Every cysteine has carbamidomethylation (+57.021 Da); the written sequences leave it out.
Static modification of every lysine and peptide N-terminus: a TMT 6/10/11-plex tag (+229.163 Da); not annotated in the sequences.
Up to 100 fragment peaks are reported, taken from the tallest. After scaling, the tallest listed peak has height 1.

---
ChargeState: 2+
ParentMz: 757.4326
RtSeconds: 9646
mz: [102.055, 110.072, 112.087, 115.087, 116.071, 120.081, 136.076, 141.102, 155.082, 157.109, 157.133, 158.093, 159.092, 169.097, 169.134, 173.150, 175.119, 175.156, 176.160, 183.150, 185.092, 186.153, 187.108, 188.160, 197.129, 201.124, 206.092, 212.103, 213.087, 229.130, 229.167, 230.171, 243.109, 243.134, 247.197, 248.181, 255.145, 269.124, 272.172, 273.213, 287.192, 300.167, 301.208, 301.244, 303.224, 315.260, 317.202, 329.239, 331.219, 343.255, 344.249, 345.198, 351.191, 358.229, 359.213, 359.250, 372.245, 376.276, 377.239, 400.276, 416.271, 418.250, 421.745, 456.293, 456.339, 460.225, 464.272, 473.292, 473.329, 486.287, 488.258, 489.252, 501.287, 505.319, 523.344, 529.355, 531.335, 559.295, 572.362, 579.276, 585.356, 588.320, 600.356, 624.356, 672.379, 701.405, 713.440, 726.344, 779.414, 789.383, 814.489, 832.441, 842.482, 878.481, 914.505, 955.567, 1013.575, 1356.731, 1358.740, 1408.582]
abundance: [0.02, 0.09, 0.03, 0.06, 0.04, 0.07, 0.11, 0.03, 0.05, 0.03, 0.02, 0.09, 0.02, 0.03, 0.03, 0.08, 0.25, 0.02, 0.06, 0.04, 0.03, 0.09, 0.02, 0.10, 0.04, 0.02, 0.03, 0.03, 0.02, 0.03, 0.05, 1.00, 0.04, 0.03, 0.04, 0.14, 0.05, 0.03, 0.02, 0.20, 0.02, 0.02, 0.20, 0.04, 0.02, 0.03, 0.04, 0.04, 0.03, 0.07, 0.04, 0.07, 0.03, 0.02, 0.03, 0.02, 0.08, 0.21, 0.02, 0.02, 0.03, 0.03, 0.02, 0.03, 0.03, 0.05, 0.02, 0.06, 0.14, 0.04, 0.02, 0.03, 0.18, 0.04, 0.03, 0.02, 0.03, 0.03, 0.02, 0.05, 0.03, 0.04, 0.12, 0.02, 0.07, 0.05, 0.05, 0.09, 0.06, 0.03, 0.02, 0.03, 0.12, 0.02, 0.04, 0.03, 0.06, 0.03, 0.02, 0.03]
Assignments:
  175.119 y1 +R
  488.258 y5
  559.295 y6 +A
  672.379 y7 +L
  914.505 y9 +LE
  1013.575 y10 +V
  301.208 b1 +A
  372.245 b2 +A
  501.287 b3 +E
  600.356 b4 +V
  713.440 b5 +L
  842.482 b6 +E
  955.567 b7 +L
  157.109 y1-H2O
  158.093 y1-NH3
  229.130 y2-NH3
  300.167 y3-NH3
  273.213 a1
  344.249 a2
  473.292 a3
  572.362 a4
  814.489 a6
  243.109 int AGN
  102.055 imm. E
  112.087 imm. R-NH3
  230.171 whole tag
Hits:
1. AAEVLELAGNAAR (0.99)
Calculated monoisotopic mass: 1512.8463 Da; Mass error: +2.9 ppm; Matched intensity: 47%

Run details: The sample analysed here came from Emiliania huxleyi. Digestion protease: trypsin. The spectra come from Q Exactive HF, and fragmentation was by HCD.